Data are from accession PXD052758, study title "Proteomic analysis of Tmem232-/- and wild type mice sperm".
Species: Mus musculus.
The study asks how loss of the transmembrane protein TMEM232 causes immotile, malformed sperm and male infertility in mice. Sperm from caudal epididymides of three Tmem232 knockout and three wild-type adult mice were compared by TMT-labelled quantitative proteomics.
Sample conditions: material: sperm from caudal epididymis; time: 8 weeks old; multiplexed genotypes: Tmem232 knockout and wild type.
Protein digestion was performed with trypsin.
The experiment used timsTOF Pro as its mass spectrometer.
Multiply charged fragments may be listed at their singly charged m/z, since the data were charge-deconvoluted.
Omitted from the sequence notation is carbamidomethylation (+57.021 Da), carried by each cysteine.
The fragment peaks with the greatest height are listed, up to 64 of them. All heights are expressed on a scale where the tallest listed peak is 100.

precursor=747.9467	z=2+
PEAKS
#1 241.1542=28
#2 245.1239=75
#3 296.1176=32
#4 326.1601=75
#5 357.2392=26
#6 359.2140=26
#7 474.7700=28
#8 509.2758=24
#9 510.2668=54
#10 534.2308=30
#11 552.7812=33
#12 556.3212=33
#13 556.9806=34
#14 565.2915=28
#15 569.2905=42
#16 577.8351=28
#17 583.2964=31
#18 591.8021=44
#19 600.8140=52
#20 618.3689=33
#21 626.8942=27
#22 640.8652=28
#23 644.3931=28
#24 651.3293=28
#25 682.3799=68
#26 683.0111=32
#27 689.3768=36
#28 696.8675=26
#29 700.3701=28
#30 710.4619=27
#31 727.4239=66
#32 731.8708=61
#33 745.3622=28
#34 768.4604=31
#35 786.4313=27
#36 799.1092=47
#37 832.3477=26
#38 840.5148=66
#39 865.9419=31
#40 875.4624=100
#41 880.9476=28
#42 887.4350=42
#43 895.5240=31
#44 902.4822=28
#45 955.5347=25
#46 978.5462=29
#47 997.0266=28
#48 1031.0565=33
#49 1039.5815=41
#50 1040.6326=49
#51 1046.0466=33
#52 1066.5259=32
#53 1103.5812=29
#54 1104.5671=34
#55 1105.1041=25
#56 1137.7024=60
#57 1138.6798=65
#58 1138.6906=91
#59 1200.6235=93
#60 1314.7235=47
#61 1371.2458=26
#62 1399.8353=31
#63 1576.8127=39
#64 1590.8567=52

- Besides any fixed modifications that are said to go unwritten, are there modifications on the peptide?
  No, nothing to report.

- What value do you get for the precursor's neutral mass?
  The calculation (m/z − 1.00728) × 2 returns 1493.879 Da.

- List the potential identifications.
  - PFLPTVIDGVVLPK, probability 0.95

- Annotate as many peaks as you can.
  b2 245.1239; b5 556.3212; y7 727.4239; b7 768.4604; y8 840.5148; b10 1039.5815; y10 1040.6326; y11 1137.7024

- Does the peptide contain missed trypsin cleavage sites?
  No, none.

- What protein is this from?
  Carboxylesterase 1D (Ces1d, Q8VCT4), residues 316 to 329 (shared; other genes: 1).

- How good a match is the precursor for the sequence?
  m/z (calc) = 747.9502; error = -4.6 ppm.

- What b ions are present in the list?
  b2, b5, b7 and b10.